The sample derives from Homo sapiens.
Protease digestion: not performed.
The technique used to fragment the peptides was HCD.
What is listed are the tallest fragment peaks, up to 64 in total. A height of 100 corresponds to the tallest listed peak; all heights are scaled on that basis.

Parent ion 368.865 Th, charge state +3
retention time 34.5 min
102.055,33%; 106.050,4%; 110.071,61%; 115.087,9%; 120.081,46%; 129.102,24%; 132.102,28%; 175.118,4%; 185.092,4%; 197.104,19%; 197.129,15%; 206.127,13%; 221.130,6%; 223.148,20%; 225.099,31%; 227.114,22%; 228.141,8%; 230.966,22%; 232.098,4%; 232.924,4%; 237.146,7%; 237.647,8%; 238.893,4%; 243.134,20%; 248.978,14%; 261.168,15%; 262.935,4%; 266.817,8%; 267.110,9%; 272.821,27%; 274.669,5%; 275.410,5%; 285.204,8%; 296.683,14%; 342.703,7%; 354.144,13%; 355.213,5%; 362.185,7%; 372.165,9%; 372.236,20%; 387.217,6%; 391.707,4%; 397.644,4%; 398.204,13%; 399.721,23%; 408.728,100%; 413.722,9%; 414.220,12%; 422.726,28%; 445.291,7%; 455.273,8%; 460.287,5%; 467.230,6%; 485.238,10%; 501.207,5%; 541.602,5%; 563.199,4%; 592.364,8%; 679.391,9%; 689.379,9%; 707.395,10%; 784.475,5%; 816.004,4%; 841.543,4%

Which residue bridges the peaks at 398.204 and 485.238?
They sit 87.034 apart, and that matches serine (S) (residue mass 87.032).

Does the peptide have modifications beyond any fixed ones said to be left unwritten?
No, none.

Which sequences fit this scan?
SRKTFSHEL, probability 99%

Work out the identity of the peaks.
E immonium = 102.06 | H immonium = 110.07 | F immonium = 120.08 | y1 = 132.10 | b2-NH3 = 227.11 | b4-H2O++ = 228.14 | b4++ = 237.15 | y2-H2O = 243.13 | internal SHE = 354.14 | b3-NH3 = 355.21 | internal FSH = 372.17 | b3 = 372.24 | y3 = 398.20 | b7-H2O++ = 413.72 | b7++ = 422.73 | b4-H2O = 455.27 | y4-H2O = 467.23 | y4 = 485.24 | internal FSHE = 501.21 | b6-H2O = 689.38